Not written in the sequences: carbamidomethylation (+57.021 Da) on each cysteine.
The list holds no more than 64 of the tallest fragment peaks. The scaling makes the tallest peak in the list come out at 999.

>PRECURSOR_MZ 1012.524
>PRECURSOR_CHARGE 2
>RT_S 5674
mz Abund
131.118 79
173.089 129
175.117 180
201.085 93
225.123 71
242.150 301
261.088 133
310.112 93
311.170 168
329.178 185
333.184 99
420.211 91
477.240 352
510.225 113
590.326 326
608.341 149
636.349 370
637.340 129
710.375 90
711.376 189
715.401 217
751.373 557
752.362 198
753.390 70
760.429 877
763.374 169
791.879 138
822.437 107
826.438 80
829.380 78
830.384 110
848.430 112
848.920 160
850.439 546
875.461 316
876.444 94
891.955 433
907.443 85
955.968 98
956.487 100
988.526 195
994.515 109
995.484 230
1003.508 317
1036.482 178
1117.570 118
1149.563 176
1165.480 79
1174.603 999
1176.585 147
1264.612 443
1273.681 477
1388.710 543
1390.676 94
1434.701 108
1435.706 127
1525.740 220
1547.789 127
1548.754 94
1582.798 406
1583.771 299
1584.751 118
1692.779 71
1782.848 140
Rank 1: LQSLGHDVGEIDGILGSGTR (near certain, 99%)
Elemental formula: C85H142N26O31
Calculated mass: 2023.0334 Da
Bond coverage: 16 of 19
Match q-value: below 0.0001
Stretches of unproven order: G13-I14, G16-S17, G18-T19
Ion assignments:
175.117 → y1
225.123 → b2-NH3
242.150 → b2
310.112 → internal GHD
311.170 → b3-H2O
329.178 → b3
333.184 → y3
477.240 → y5
590.326 → y6
636.349 → b6
637.340 → y13++
751.373 → b7
760.429 → y8
763.374 → y15++
791.879 → y16++
848.430 → y17++
850.439 → b8
875.461 → y9
891.955 → y18++
955.968 → y19++
988.526 → y10
1003.508 → precursor-H2O++
1117.570 → y11
1174.603 → y12
1264.612 → b12
1273.681 → y13
1388.710 → y14
1434.701 → b14
1435.706 → b14 isotope
1525.740 → y15
1547.789 → b15
1582.798 → y16

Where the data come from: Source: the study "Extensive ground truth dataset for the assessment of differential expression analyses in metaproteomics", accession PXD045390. The proteins were cleaved with trypsin. The fragmentation method was HCD, and the measurements were made on Orbitrap Exploris 480.